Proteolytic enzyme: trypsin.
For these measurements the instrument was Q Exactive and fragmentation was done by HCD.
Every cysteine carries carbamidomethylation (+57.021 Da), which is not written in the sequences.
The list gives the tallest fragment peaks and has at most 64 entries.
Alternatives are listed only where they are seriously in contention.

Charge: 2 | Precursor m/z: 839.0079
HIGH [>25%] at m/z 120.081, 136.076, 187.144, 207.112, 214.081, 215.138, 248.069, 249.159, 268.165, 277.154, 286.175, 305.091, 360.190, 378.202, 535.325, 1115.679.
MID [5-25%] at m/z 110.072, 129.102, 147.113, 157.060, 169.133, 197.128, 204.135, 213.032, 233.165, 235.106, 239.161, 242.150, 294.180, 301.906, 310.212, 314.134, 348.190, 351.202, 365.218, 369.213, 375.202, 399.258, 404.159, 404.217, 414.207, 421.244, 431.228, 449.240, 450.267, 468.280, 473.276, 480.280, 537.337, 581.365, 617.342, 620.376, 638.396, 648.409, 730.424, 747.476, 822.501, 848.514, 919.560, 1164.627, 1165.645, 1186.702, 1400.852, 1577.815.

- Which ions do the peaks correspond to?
  - 120.081: imm(F)
- 129.102: y1-H2O
- 136.076: imm(Y)
- 147.113: y1
- 169.133: internal-PV-CO
- 187.144: internal-IT-CO
- 197.128: internal-PV
- 215.138: internal-IT
- 242.150: internal-GLA
- 249.159: a2
- 268.165: internal-APV
- 277.154: b2
- 286.175: internal-TLA
- 294.180: y2
- 348.190: y3-NH3
- 360.190: b3-H2O
- 365.218: y3
- 369.213: internal-PVAT
- 378.202: b3
- 399.258: internal-ITLA
- 468.280: internal-PVATV
- 473.276: b4-H2O
- 535.325: y5
- 581.365: internal-PVATVL
- 648.409: y6
- 747.476: y7
- 848.514: y8
- 919.560: y9
- 1115.679: y11
- 1400.852: y14

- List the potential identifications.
  YITLAPVATVLGLAFK [99%]